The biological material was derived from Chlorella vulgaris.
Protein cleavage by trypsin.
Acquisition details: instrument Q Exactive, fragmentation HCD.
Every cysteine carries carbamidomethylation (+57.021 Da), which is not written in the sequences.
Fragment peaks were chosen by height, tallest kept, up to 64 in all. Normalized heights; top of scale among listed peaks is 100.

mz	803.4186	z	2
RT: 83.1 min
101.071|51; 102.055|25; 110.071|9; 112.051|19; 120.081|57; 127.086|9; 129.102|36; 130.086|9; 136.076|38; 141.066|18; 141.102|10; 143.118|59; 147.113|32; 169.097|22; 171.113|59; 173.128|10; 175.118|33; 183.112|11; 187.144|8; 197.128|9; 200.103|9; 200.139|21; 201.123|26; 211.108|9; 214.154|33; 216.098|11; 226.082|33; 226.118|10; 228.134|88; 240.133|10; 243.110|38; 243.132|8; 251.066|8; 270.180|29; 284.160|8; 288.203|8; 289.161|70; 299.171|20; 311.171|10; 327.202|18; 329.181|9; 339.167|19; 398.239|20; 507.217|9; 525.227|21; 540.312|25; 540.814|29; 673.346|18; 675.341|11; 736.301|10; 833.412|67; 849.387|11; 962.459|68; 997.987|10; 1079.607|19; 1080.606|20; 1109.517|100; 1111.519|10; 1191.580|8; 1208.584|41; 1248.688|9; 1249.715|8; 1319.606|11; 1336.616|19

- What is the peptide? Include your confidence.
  {"AVVQVFEGTTGIDNR": 0.99}

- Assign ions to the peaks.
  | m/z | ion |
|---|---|
| 101.071 | imm Q |
| 102.055 | imm E |
| 120.081 | imm F |
| 143.118 | a2+ |
| 171.113 | b2+ |
| 175.118 | y1+ |
| 200.139 | internal-VQ-CO |
| 228.134 | internal-VQ |
| 270.180 | b3+ |
| 289.161 | y2+ |
| 327.202 | internal-VVQ |
| 398.239 | b4+ |
| 675.341 | y6+ |
| 833.412 | y8+ |
| 962.459 | y9+ |
| 1109.517 | y10+ |
| 1208.584 | y11+ |

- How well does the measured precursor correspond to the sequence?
  Calc. m/z 803.4152, error +4.2 ppm.